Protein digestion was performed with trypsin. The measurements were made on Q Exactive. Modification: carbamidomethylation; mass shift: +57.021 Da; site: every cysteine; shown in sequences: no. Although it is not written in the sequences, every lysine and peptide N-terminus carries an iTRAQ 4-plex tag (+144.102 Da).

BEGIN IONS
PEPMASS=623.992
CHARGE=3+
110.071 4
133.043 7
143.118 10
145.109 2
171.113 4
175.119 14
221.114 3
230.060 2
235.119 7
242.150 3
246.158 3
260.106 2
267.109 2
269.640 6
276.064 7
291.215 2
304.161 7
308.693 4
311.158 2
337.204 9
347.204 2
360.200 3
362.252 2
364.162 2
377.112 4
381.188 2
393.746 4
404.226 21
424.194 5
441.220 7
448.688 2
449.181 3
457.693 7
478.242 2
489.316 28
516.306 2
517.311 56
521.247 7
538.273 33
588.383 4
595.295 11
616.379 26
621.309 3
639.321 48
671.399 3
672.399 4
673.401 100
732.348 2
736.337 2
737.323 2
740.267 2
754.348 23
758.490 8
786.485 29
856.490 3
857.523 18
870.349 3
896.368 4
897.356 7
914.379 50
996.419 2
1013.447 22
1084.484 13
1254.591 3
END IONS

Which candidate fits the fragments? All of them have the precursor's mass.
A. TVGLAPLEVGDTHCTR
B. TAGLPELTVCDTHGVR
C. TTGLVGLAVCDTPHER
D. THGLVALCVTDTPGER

TTGLVGLAVCDTPHER, listed as C.

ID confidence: 0.99
Fragment ions: 110.071 immonium H; 133.043 immonium C(cam); 143.118 int. GL-CO; 145.109 tag ion; 171.113 int. GL; 175.119 y1; 221.114 y3²⁺; 235.119 int. PH; 242.150 int. GLA; 246.158 b1; 260.106 int. VC; 267.109 int. HE; 269.640 y4²⁺; 276.064 int. CD; 304.161 y2; 311.158 y5-H2O²⁺; 347.204 b2; 364.162 int. PHE; 377.112 int. CDT; 404.226 b3; 424.194 y3-NH3; 441.220 y3; 448.688 y7-H2O²⁺; 449.181 y7-NH3²⁺; 457.693 y7²⁺; 489.316 a4; 517.311 b4; 521.247 y4-NH3; 538.273 y4; 588.383 a5; 616.379 b5; 621.309 y5-H2O; 639.321 y5; 673.401 b6; 736.337 y6-H2O; 737.323 y6-NH3; 754.348 y6; 758.490 a7; 786.485 b7; 857.523 b8; 896.368 y7-H2O; 897.356 y7-NH3; 914.379 y7; 996.419 y8-NH3; 1013.447 y8; 1084.484 y9; 1254.591 y11